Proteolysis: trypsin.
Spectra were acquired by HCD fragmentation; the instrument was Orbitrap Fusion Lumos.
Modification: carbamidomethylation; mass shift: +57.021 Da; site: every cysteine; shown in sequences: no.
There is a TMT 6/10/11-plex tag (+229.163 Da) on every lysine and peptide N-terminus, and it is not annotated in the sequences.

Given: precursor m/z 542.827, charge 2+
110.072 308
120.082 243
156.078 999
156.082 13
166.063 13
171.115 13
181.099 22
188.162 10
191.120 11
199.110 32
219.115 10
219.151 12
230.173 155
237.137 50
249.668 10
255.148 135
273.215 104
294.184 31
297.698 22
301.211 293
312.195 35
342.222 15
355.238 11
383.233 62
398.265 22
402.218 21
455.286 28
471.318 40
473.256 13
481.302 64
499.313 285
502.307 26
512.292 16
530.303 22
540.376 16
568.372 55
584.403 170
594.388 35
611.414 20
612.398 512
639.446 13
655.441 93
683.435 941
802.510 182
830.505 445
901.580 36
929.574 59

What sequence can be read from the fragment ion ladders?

The precursor sits at m/z 542.827 with charge 2+, so the neutral mass is 1083.639 Da.

Reading from the C-terminal end, the y series starts at water plus a proton (19.018):
y1 156.078: +137.060 = H
y2 255.148: +99.070 = V
y3 402.218: +147.070 = F
y4 473.256: +71.038 = A
Step from the last y ion to MH+: 611.39 = a gap that this step does not resolve

We read the b series from the N-terminus, starting from a proton (1.007):
b1 301.211: +300.204 = A with the terminal +229.16
b2 398.265: +97.054 = P
b3 499.313: +101.048 = T
b4 612.398: +113.085 = L/I
b5 683.435: +71.037 = A
b6 830.505: +147.070 = F
b7 929.574: +99.069 = V
The whole peptide (MH+ - H2O) lies 137.06 above the last b ion, matching H

The peptide matched here is APTIAFVH; its mass is calculated as 1083.628 Da. The masses do not tell L from I, so that choice is not read from the ladders.

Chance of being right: 0.99
Peak identities:
156.078	y1
683.435	b5
612.398	b4
830.505	b6
110.072	H immonium
301.211	b1
499.313	b3
120.082	F immonium
802.510	a6
584.403	a4
230.173	cleaved tag
255.148	y2
273.215	a1
655.441	a5
481.302	b3-H2O
383.233	internal PTIA
929.574	b7
237.137	y2-H2O
471.318	a3
901.580	a7
312.195	internal PTI
594.388	b4-H2O
199.110	internal PT
294.184	internal PTI-H2O
181.099	internal PT-H2O
530.303	internal PTIAF
398.265	b2
402.218	y3
473.256	y4
171.115	internal PT-CO
191.120	internal AF-CO
219.115	internal AF